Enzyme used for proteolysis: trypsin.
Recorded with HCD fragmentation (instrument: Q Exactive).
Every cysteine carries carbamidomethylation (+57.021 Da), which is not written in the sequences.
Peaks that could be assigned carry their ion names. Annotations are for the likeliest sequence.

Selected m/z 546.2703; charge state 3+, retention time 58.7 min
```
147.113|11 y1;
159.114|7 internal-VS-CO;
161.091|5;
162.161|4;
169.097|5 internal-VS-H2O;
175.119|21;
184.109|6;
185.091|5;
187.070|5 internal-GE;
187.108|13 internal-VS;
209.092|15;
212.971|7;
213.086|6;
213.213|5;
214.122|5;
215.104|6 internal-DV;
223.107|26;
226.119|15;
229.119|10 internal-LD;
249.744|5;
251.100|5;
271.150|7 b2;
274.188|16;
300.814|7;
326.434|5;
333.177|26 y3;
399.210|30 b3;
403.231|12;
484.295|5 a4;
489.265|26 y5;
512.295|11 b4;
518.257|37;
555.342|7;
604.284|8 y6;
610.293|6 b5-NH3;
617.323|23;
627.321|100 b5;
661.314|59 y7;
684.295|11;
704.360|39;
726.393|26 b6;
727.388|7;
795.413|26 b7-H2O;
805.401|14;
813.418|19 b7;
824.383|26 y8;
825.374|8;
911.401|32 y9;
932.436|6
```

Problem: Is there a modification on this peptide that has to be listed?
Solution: The answer is no.

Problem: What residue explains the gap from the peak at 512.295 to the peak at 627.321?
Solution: Difference 115.026, in line with aspartate (D) (residue mass 115.027).

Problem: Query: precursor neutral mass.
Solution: 1635.789 Da, the result of (m/z minus 1.00728) times 3.

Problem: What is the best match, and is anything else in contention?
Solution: RNQLDVSYGDGVGEK (confidence 0.99)

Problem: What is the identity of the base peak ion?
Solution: That peak, m/z 627.321, is b5: the first 5 residues (RNQLD), charge 1+.

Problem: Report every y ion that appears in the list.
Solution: y1, y3, y5, y6, y7, y8 and y9.

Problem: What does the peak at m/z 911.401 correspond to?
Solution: What appears at m/z 911.401 is y9, namely the last 9 residues (SYGDGVGEK), charge 1+.

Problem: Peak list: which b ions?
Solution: b2, b3, b4, b5, b6 and b7.